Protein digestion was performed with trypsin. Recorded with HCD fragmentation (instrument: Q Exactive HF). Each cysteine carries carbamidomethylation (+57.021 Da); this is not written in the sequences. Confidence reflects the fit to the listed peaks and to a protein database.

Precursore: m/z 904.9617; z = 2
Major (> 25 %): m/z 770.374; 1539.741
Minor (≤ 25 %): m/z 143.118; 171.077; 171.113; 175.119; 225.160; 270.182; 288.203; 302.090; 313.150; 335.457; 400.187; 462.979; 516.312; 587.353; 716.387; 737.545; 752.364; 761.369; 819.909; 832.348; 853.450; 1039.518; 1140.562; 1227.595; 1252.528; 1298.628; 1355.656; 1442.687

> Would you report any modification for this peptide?
No, nothing to report.

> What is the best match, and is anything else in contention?
GIVPSGASTGEHEAVELR 0.99

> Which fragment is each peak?
770.374 -> y15(2+); 1539.741 -> y15; 171.113 -> b2; 819.909 -> y16(2+); 1227.595 -> y11; 288.203 -> y2; 270.182 -> b3; 143.118 -> a2; 313.150 -> int. PSGA; 1039.518 -> y9; 761.369 -> b16(2+); 853.450 -> y7; 587.353 -> y5; 1140.562 -> y10; 175.119 -> y1; 752.364 -> b16-H2O(2+); 716.387 -> y6; 1355.656 -> y13; 1298.628 -> y12; 1442.687 -> y14; 516.312 -> y4

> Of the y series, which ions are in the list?
y1, y2, y4, y5, y6, y7, y9, y10, y11, y12, y13, y14, y15 and y16.